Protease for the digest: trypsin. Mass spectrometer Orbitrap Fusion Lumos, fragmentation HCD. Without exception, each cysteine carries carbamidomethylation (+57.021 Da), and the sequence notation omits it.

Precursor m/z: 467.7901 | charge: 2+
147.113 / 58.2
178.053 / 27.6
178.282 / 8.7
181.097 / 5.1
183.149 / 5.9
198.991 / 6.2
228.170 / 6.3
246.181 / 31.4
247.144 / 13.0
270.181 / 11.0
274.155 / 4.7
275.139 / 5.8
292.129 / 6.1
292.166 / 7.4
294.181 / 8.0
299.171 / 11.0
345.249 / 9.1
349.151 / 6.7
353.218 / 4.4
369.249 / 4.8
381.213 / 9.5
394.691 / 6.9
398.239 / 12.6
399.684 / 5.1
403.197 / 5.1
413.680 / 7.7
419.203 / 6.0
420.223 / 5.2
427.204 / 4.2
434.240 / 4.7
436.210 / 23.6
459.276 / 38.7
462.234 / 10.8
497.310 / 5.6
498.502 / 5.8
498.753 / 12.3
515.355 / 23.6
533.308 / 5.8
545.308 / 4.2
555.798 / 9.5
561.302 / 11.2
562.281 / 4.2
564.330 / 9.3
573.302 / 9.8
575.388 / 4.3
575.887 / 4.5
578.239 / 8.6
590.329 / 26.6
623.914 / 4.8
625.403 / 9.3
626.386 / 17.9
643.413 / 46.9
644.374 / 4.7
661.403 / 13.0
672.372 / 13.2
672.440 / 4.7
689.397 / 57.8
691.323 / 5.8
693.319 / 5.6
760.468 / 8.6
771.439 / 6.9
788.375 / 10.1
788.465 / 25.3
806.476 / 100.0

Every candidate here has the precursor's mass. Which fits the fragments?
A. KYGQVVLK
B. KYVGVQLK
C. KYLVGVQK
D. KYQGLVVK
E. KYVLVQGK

KYQGLVVK, labeled D. Ion matches (b and y): 5 for A, 5 for B, 5 for C, 11 for D and 5 for E.

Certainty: confident
Ions assigned:
y(7): 806.476
y(1): 147.113
b(6): 689.397
y(6): 643.413
precursor-NH3²⁺: 459.276
y(2): 246.181
b(5): 590.329
b(7): 788.465
y(5): 515.355
y(6)-NH3: 626.386
b(6)-NH3: 672.372
a(6): 661.403
int. QGLV: 398.239
int. GLV: 270.181
int. QGL: 299.171
int. YQGL: 462.234
b(5)-NH3: 573.302
y(3): 345.249
a(7): 760.468
b(2): 292.166
b(7)-NH3: 771.439
int. YQG: 349.151
y(2)-H2O: 228.170
int. YQ: 292.129
b(2)-NH3: 275.139
b(3): 420.223
b(3)-NH3: 403.197
int. GLVV: 369.249
b(2)-H2O: 274.155